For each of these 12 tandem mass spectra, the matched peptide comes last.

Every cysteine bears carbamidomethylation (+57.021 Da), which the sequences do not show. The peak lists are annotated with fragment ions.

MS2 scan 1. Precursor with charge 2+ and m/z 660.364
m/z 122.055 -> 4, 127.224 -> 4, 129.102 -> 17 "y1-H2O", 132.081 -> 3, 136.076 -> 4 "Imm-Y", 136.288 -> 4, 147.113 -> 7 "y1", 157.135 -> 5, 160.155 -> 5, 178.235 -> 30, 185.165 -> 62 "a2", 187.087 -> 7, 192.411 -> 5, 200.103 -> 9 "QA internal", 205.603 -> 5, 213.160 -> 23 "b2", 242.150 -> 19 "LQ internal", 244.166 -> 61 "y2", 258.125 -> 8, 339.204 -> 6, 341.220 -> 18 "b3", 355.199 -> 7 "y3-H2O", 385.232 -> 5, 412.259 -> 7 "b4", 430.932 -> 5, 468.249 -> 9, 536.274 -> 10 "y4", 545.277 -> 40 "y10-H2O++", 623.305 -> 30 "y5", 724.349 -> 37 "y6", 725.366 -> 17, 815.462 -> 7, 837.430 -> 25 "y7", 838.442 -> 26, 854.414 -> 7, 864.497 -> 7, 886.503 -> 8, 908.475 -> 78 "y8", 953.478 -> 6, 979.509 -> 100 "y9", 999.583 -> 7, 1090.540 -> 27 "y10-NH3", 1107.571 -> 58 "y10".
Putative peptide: VLQAALTSYEPK
Estimated confidence: near certain

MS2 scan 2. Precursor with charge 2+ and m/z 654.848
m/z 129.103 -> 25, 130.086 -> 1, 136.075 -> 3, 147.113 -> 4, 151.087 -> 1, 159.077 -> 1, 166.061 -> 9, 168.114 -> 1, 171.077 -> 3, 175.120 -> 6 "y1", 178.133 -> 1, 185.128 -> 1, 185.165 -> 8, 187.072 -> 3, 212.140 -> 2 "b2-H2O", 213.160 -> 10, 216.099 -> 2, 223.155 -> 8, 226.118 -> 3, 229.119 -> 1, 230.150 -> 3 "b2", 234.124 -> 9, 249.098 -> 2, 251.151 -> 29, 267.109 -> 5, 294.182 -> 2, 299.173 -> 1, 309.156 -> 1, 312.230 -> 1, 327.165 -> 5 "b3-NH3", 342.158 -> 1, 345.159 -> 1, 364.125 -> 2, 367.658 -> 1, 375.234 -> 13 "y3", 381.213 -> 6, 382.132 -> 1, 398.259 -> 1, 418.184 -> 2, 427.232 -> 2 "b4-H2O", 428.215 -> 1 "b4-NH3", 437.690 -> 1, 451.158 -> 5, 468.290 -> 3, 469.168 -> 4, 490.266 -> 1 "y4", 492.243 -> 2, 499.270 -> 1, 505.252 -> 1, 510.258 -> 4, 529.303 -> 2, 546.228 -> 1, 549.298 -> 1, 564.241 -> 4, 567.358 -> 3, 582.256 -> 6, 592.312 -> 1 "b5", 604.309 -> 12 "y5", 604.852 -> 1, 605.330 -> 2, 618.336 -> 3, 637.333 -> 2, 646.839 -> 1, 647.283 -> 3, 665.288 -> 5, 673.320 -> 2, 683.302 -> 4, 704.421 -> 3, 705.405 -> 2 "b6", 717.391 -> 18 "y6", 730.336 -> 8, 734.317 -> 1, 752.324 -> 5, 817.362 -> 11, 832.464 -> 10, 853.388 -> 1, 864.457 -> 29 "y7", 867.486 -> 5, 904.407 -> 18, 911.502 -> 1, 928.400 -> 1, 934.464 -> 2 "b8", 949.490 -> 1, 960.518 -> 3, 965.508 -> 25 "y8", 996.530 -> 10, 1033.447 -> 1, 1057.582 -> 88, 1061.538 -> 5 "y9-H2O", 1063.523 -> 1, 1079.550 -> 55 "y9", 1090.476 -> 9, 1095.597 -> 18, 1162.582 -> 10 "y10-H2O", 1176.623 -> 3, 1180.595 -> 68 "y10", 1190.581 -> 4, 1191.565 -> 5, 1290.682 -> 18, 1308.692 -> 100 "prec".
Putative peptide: KTNTFINDSLR
Estimated confidence: near certain

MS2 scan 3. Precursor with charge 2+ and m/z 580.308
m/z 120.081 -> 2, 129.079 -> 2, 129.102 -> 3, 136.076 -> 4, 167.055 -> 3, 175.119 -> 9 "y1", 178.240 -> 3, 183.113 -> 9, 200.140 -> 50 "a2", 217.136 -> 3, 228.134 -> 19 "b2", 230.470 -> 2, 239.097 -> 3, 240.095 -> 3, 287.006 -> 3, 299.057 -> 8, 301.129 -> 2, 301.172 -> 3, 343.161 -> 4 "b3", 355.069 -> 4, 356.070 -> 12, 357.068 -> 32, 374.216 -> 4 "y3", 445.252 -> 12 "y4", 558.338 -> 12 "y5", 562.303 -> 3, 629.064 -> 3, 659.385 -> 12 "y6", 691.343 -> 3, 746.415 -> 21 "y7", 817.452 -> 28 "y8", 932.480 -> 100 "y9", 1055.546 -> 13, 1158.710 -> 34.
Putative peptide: NLDASTLAAQR
Estimated confidence: near certain

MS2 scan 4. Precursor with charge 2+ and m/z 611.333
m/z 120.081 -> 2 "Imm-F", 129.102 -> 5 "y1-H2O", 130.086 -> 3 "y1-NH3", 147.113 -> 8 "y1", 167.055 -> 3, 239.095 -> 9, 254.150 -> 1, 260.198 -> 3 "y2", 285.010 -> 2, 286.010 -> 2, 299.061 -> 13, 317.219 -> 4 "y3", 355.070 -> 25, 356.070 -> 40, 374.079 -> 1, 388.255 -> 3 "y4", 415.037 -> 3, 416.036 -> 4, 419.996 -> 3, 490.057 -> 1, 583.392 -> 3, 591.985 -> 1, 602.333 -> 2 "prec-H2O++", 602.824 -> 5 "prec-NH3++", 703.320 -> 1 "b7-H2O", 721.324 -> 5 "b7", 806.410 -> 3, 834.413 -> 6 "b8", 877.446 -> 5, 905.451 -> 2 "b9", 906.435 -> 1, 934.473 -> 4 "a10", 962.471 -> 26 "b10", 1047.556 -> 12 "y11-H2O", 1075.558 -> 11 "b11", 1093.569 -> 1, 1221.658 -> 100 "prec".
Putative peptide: RFGSEGSLAGLK
Estimated confidence: very likely

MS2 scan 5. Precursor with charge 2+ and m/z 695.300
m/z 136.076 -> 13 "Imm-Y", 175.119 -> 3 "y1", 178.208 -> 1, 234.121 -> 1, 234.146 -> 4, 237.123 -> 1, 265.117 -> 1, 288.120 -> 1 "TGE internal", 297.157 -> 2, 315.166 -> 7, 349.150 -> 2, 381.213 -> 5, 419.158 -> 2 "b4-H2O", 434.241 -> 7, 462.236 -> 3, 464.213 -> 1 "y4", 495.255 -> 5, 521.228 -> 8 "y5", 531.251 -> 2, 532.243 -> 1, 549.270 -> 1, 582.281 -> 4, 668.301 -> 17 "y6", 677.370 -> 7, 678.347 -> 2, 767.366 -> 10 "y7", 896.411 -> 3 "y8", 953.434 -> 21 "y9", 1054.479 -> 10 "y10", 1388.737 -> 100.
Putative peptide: GDYTGEVFGSSDR
Estimated confidence: near certain

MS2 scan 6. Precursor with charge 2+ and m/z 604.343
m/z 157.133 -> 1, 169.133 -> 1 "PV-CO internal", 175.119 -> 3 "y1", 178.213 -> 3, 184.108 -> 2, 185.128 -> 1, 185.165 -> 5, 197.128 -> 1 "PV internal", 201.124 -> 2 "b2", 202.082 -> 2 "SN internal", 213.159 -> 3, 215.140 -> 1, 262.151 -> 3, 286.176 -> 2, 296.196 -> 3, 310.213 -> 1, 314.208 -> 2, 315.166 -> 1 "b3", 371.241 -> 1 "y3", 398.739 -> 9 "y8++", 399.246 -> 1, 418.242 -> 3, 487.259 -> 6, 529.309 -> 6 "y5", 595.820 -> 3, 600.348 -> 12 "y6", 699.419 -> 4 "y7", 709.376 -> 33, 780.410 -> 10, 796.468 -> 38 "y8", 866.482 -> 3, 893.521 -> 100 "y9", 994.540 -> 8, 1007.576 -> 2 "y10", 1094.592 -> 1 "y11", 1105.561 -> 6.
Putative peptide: LSNPPVAGTPVR
Estimated confidence: near certain

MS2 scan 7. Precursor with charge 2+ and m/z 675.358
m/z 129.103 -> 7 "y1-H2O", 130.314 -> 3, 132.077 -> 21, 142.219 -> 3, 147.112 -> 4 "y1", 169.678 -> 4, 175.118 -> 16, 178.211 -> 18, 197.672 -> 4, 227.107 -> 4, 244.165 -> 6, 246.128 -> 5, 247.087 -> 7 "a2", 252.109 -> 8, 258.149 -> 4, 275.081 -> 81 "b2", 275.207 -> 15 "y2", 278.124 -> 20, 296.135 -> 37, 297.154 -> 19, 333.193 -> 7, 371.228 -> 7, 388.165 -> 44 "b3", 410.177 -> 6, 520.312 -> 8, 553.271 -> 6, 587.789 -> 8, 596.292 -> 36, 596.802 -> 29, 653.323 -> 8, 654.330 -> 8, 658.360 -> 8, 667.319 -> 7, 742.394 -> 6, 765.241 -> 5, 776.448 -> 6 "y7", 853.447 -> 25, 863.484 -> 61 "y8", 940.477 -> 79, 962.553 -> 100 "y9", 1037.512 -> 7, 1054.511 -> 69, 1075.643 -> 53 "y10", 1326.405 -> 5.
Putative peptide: NCIVSTAETVKK
Estimated confidence: near certain

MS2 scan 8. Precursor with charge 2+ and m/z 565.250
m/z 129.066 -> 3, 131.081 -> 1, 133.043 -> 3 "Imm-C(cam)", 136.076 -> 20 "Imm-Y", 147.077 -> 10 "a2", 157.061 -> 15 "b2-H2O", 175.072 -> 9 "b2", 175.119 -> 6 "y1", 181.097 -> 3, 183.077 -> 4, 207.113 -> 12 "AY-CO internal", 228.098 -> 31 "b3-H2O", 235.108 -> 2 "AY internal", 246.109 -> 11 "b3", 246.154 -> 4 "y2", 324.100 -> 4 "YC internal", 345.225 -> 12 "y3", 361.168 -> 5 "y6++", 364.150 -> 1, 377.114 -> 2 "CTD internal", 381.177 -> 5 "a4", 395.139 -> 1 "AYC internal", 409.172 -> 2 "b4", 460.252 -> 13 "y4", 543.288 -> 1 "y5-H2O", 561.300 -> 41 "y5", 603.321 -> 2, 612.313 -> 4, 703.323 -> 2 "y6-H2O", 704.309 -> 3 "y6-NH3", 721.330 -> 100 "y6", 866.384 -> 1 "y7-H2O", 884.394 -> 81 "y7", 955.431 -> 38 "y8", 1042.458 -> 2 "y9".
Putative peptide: SSAYCTDVAR
Estimated confidence: near certain

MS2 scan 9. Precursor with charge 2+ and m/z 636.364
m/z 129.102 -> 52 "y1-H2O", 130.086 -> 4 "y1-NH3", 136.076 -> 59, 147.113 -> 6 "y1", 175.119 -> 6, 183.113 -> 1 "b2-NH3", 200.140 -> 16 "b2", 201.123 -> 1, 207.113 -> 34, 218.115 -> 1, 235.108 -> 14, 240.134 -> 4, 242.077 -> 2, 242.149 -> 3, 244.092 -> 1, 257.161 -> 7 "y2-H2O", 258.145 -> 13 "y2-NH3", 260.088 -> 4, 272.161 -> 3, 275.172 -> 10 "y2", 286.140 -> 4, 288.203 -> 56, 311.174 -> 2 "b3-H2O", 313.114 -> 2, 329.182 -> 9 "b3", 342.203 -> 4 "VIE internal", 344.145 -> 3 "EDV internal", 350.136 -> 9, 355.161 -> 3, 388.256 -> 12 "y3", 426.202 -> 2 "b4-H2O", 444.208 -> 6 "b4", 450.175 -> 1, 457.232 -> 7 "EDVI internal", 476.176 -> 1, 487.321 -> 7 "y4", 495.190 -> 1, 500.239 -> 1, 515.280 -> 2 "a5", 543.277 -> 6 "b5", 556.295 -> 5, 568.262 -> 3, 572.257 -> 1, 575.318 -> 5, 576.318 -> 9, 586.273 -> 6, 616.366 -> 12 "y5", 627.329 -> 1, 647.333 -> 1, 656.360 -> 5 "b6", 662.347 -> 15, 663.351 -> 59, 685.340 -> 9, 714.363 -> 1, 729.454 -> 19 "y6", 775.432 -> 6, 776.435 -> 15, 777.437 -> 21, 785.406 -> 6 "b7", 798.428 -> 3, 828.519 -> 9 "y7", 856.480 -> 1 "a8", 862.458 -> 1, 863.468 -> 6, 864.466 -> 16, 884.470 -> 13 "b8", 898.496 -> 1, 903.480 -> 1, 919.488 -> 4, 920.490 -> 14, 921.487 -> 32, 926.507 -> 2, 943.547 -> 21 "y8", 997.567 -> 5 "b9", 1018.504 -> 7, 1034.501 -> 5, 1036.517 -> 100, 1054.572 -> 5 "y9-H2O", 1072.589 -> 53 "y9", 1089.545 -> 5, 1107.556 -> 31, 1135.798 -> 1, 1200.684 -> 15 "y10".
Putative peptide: AKEDVIEVIQK
Estimated confidence: near certain

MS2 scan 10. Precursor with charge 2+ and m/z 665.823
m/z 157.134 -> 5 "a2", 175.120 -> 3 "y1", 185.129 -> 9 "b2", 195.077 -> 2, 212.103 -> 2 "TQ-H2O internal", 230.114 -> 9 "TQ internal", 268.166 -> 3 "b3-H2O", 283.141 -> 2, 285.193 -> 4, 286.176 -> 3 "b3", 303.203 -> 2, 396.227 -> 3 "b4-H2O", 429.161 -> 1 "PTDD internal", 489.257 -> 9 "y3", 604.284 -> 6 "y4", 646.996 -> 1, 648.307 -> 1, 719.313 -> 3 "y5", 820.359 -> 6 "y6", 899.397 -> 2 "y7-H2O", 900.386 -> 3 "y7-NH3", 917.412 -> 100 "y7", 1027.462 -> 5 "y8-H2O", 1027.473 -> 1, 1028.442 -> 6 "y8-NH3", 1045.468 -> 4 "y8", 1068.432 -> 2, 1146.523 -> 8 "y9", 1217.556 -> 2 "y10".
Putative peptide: LATQPTDDWQR
Estimated confidence: near certain

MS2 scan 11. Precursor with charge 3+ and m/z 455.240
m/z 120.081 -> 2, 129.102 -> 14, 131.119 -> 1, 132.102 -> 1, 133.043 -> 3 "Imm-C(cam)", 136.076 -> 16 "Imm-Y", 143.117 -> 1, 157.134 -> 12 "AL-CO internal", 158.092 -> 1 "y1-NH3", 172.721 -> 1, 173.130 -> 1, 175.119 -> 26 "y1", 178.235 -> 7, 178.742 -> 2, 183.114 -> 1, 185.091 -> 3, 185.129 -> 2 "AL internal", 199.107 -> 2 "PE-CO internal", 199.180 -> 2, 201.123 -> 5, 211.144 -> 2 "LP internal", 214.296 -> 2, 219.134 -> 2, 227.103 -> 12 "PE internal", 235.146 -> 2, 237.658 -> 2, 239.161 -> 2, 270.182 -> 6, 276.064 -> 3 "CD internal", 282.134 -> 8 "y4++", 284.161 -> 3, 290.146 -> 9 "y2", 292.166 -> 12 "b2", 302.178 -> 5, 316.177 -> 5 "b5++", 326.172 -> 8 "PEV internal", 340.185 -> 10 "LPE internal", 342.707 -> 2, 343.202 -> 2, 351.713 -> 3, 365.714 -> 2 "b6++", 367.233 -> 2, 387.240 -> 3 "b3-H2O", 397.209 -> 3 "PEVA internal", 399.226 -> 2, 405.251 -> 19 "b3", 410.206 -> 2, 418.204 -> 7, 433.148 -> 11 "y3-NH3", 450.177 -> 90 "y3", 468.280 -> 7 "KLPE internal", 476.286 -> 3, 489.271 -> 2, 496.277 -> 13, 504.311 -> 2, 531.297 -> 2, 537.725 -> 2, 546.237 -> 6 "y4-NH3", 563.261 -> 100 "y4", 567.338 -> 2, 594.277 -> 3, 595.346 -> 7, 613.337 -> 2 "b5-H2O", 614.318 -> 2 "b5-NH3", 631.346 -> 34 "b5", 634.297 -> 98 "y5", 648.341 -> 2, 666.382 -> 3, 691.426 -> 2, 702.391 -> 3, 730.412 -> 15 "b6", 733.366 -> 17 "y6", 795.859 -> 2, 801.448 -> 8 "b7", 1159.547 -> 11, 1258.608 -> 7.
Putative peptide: YKLPEVALCDR
Estimated confidence: near certain

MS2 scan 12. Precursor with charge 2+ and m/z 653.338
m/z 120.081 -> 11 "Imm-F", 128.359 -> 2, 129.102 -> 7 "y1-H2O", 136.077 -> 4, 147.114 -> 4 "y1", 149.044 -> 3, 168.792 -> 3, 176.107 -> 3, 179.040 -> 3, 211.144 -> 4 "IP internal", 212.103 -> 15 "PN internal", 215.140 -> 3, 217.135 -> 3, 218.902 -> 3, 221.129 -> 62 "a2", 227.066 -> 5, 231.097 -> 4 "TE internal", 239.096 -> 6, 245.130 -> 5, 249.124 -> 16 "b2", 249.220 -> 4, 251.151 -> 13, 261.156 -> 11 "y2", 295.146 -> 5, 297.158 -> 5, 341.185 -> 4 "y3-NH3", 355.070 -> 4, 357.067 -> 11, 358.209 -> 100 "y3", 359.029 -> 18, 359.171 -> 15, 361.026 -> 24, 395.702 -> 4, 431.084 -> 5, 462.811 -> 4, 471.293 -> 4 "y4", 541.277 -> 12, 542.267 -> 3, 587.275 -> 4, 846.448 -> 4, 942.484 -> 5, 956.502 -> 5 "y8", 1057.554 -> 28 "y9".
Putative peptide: TFTEENLIPNK
Estimated confidence: near certain

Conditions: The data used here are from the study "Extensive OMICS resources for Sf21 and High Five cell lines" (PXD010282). The study's record names Spodoptera frugiperda and Trichoplusia ni. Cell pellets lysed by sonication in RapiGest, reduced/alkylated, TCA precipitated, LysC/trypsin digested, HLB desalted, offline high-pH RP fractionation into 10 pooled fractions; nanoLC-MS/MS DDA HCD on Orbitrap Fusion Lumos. Proteins were subjected to digestion with trypsin. Where isotope peaks gave a fragment's charge, it was converted to its singly charged m/z.